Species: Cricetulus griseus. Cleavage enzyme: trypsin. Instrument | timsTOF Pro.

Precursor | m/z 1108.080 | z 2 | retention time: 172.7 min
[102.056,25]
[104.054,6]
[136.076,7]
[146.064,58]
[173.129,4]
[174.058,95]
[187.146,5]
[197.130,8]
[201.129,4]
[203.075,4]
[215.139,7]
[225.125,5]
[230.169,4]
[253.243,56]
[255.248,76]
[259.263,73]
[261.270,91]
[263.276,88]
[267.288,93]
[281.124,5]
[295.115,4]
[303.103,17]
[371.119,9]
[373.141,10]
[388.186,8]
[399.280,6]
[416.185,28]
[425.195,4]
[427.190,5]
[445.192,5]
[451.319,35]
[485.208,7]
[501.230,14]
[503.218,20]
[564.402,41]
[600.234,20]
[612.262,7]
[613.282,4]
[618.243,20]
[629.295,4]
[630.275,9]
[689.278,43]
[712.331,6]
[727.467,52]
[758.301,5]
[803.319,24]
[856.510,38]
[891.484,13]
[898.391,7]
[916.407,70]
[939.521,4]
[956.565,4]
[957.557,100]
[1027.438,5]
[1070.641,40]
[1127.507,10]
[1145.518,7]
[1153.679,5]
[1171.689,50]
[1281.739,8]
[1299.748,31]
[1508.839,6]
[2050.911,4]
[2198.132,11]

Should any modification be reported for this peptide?
Yes. Reportable: acetylation on the N-terminus and a TMTpro tag on K16.

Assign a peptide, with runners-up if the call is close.
(ac)-MELSDANLQTLTEYLK(tmtpro) (confident)

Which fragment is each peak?
102.056	imm. E
104.054	imm. M
136.076	imm. Y
146.064	a1
174.058	b1
187.146	internal-TL-CO
197.130	internal-TL-H2O
215.139	internal-TL
303.103	b2
388.186	a3
416.185	b3
445.192	internal-ELSD
451.319	y1
485.208	b4-H2O
503.218	b4
564.402	y2
600.234	b5-H2O
618.243	b5
689.278	b6
727.467	y3
803.319	b7
856.510	y4
891.484	y13-H2O++
898.391	b8-H2O
916.407	b8
957.557	y5
1027.438	b9-NH3
1070.641	y6
1127.507	b10-H2O
1145.518	b10
1153.679	y7-H2O
1171.689	y7
1281.739	y8-H2O
1299.748	y8

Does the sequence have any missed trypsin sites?
No missed cleavages.

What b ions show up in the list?
b1, b2, b3, b4, b5, b6, b7, b8 and b10.

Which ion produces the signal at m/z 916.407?
mz=916.407; ion=b8; description=the first 8 residues (MELSDANL), charge 1+

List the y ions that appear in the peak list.
y1, y2, y3, y4, y5, y6, y7 and y8.